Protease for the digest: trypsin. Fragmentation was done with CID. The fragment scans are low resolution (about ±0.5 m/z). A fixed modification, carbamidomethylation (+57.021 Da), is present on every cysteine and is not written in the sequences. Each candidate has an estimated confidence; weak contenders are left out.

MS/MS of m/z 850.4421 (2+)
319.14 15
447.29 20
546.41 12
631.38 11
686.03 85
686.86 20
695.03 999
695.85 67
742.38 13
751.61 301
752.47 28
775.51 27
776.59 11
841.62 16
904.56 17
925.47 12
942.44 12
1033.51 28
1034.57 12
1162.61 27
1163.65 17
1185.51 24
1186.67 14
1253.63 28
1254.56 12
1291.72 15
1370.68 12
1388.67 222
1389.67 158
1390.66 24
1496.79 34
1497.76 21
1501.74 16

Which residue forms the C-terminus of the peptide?
Residue: lysine (K).

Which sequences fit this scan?
VVIPEEEETQVKDGK
Certainty: confident

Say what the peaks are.
447.29 [y4+], 546.41 [y5+], 686.03 [y12-H2O++], 695.03 [y12++], 751.61 [y13++], 775.51 [y7+], 776.59 [y7+ 13C], 925.47 [b8+], 1033.51 [y9+], 1034.57 [y9+ 13C], 1162.61 [y10+], 1163.65 [y10+ 13C], 1253.63 [b11+], 1254.56 [b11+ 13C], 1370.68 [y12-H2O+], 1388.67 [y12+], 1389.67 [y12+ 13C], 1496.79 [b13+], 1497.76 [b13+ 13C]

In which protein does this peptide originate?
Transcription termination/antitermination protein NusG (nusG, P0C1S3), residues 43 to 57.